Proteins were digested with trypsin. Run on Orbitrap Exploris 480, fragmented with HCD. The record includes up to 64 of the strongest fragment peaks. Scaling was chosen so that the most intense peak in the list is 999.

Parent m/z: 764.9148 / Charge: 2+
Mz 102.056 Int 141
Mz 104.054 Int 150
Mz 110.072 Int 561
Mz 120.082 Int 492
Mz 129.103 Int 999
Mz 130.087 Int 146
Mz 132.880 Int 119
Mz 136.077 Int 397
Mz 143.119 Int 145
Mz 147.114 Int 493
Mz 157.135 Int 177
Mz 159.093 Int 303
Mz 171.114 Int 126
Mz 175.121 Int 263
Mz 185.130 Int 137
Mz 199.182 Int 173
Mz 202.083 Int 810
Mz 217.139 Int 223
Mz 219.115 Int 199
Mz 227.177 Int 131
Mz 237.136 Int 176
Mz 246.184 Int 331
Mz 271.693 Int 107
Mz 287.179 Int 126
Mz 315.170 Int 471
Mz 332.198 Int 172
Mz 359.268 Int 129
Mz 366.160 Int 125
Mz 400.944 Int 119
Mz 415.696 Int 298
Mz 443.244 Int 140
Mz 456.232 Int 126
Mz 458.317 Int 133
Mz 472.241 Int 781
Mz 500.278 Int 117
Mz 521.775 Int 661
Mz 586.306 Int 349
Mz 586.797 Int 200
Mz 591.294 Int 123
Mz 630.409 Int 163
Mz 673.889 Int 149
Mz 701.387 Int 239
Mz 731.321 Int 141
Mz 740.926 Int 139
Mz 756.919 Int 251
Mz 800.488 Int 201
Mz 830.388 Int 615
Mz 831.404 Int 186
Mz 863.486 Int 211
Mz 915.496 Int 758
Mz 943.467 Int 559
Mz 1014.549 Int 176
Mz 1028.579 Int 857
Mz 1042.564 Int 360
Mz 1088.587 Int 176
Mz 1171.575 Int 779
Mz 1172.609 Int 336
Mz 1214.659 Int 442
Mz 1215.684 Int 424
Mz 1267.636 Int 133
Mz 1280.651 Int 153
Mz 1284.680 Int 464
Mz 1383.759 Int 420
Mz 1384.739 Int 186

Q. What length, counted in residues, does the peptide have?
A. It contains 13 residues.

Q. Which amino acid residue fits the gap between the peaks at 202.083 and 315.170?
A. Between the peaks lies a gap of 113.087, matching leucine or isoleucine (L/I), for which the residue mass is 113.084.

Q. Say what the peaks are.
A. 175.121 (y1); 458.317 (y4); 701.387 (y6); 915.496 (y8); 1028.579 (y9); 1214.659 (y10); 202.083 (b2); 315.170 (b3); 287.179 (a3); 102.056 (immonium E); 159.093 (immonium W)

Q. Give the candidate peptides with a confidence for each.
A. SNLWLDVNEIAVR (prob. 99%)
Another precursor seems to contribute: RGDAAEMVLVELVK, 2+, precursor 765.43. Ions: 147.114 (y1); 246.184 (y2); 359.268 (y3); 731.321 (b7); 830.388 (b8); 943.467 (b9)